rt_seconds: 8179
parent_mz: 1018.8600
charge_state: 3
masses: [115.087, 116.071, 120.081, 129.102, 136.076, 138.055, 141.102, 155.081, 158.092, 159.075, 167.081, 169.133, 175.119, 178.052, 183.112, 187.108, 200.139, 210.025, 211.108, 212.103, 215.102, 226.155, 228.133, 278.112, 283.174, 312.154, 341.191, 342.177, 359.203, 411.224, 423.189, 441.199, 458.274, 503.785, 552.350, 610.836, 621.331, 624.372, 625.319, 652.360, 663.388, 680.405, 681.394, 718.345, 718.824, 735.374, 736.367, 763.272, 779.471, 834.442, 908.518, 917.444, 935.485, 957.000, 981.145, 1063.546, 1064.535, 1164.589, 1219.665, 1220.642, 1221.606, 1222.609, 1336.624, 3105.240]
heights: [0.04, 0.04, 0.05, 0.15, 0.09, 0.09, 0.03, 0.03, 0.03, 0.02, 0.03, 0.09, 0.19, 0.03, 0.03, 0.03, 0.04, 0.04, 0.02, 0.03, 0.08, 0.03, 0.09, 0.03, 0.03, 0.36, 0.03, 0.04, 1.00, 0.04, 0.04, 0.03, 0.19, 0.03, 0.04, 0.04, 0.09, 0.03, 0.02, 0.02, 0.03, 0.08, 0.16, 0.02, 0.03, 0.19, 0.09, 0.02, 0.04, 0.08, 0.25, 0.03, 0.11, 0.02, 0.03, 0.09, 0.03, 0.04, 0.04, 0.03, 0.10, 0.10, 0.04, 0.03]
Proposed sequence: VQGPKGLVEPVDVVDNADGTQTVNYVPSR with an M+1 precursor
P(correct): 85%
Alternative assignments: anything else (confidence 15%)
Molecular formula: C132H213N37O46; Matched intensity: 74%; Source protein: Filamin-A (FLNA, P21333); Location: 1487-1515; Species: Homo sapiens; Precursor neutral mass: 3053.558 Da (M+1 peak); Order taken from the database: V1-Q2, G3-L7, P10-D12, V13-A17, P27-S28
Peak identities: {"imm Y": 136.076, "int. GP": 155.081, "y_1-NH3": 158.092, "int. GT": 159.075, "y_1": 175.119, "int. VD-CO": 187.108, "a_2": 200.139, "b_2-NH3": 211.108, "int. VD": 215.102, "int. PK": 226.155, "b_2": 228.133, "int. NY": 278.112, "int. GPK": 283.174, "int. PVD": 312.154, "y_3-H2O": 341.191, "y_3-NH3": 342.177, "y_3": 359.203, "int. PVDV": 411.224, "int. EPVD": 441.199, "y_4": 458.274, "y_5": 621.331, "int. PKGLVE": 624.372, "int. PVDVVD": 625.319, "b_7-NH3": 663.388, "b_7": 680.405, "y_6-NH3": 718.345, "y_6": 735.374, "b_8": 779.471, "y_7": 834.442, "b_9": 908.518, "y_8": 935.485, "y_9": 1063.546, "y_10": 1164.589, "b_12": 1219.665, "y_11": 1221.606, "y_11 isotope": 1222.609, "y_12": 1336.624}

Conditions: Species sampled: Homo sapiens. Recorded for this sample: material: peripheral blood mononuclear cells; treatment: inflammatory stimulation; extract: cytoplasmic protein fraction; method: Q Exactive, shotgun LC-MS/MS. For digestion, trypsin was used. The experiment used HCD for fragmentation.